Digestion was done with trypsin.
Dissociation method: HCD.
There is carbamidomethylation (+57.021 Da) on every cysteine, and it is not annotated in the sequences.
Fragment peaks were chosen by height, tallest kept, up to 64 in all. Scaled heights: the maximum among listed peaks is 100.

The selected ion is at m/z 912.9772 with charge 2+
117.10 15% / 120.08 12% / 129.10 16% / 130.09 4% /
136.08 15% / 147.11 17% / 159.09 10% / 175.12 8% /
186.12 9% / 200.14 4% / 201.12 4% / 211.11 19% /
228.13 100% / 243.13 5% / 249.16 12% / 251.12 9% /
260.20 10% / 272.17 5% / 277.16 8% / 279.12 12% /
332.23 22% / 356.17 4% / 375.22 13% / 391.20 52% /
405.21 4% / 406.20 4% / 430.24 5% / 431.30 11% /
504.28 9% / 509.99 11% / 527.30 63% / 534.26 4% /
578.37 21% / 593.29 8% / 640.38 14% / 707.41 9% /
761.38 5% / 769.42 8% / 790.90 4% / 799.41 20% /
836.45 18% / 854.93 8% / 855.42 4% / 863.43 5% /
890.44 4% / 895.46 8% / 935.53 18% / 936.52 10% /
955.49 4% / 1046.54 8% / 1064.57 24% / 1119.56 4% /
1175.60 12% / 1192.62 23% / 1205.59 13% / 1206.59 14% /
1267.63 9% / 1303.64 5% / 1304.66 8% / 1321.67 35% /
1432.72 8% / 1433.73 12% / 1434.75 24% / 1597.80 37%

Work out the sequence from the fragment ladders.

Taking the precursor at m/z 912.9772 with its charge of 2+, we get a neutral mass of 1823.940 Da.

y ladder as read from the C-terminus, with water plus a proton (19.018) as the base:
y1 147.11: +128.09 = K
y3 332.23: +185.12 = a gap that fits G + K (order open)
y4 431.30: +99.07 = V
y5 578.37: +147.07 = F
y6 707.41: +129.04 = E
y7 836.45: +129.04 = E
y8 935.53: +99.08 = V
y9 1064.57: +129.04 = E
y10 1192.62: +128.05 = Q
y11 1321.67: +129.05 = E
y12 1434.75: +113.08 = L/I
y13 1597.80: +163.05 = Y
Gap from the last y ion to MH+: 227.15 = a gap that fits A + R, or K + V (order open)

b-ion series, N-terminus onward, starting at 1.007 (a proton):
b2 228.13: +227.12 = a gap that fits A + R, or L/I + N, or Q + V (order open)
b3 391.20: +163.07 = Y
b4 504.28: +113.08 = L/I
b6 761.38: +257.10 = a gap that fits A + W, or C(+57.02) + P, or E + Q (order open)

Putting the steps together: [227.12 Da]YLEQEVEEFV[185.12 Da]K. This is not a full sequence. Read L as L or I.

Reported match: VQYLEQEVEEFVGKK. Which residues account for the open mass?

227.12 = VQ (calculated 227.127)
185.12 = GK (calculated 185.116)
Total: 1823.931 Da calculated, 1823.940 Da from the precursor.

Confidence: 99%
Peak identities: 147.11 [y1], 332.23 [y3], 431.30 [y4], 578.37 [y5], 707.41 [y6], 836.45 [y7], 935.53 [y8], 1064.57 [y9], 1192.62 [y10], 1321.67 [y11], 1434.75 [y12], 1597.80 [y13], 799.41 [y13^2+], 863.43 [y14^2+], 228.13 [b2], 391.20 [b3], 504.28 [b4], 761.38 [b6], 129.10 [y1-18], 130.09 [y1-17], 1046.54 [y9-18], 1175.60 [y10-17], 1303.64 [y11-18], 790.90 [y13-17^2+], 854.93 [y14-17^2+], 211.11 [b2-17], 200.14 [a2], 186.12 [internal GK], 243.13 [internal LE], 249.16 [internal YL-28], 277.16 [internal YL], 405.21 [internal QYL], 406.20 [internal YLE], 534.26 [internal QYLE], 120.08 [imm(F)], 136.08 [imm(Y)]